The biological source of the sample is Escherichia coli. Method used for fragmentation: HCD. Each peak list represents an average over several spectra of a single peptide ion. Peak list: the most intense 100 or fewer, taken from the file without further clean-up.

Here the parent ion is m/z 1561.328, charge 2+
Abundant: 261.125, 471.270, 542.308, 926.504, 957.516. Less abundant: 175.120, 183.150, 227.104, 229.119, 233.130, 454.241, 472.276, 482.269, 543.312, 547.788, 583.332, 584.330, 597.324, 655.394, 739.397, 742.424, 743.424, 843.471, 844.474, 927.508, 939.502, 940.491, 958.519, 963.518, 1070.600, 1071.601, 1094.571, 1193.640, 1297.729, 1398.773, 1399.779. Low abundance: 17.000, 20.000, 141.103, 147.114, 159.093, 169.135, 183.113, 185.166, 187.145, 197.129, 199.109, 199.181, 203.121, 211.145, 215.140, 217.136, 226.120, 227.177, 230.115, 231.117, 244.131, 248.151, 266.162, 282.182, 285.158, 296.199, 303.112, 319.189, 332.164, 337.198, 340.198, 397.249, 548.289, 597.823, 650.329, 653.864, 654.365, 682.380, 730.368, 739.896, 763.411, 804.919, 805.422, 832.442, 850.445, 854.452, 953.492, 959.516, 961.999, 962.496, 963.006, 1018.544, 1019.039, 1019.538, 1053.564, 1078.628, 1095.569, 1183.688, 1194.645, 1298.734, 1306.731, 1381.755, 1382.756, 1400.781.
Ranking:
- HKAPTDLSLMVLGNM[+15.9949]VTNLINTSIAPAQR | confident
Formula: C134H229N39O42S2
Calculated mass: 3120.6424 Da
Intensity explained: 60%
Protein match: UPF0352 protein YejL (yejL, P0AD24)
Protein positions: 26-54
Species: Escherichia coli
Order taken from the database: H1-K2, P4-D6, L9-M10, G13-N14, M15-V16, P26-Q28
Annotation:
175.120 → y1
199.109 → internal PT
199.181 → internal LI-CO
203.121 → internal MV-CO
227.177 → internal LI
229.119 → internal DL
231.117 → internal MV
248.151 → b2-H2O
266.162 → b2
282.182 → internal IAP
285.158 → internal LGN
319.189 → b3-H2O
332.164 → internal SLM
337.198 → b3
454.241 → y4-NH3
471.270 → y4
472.276 → y4+i
542.308 → y5
543.312 → y5+i
650.329 → b6
655.394 → y6
739.397 → b14²⁺
739.896 → b14²⁺+i
742.424 → y7
743.424 → y7+i
763.411 → b7
832.442 → b8-H2O
843.471 → y8
844.474 → y8+i
850.445 → b8
939.502 → y9-H2O
940.491 → y9-NH3
957.516 → y9
958.519 → y9+i
959.516 → y9+2i
1053.564 → y10-NH3
1070.600 → y10
1071.601 → y10+i
1094.571 → b10
1095.569 → b10+i
1183.688 → y11
1193.640 → b11
1194.645 → b11+i
1297.729 → y12
1298.734 → y12+i
1306.731 → b12
1381.755 → y13-NH3
1382.756 → y13-NH3+i
1398.773 → y13
1399.779 → y13+i
1400.781 → y13+2i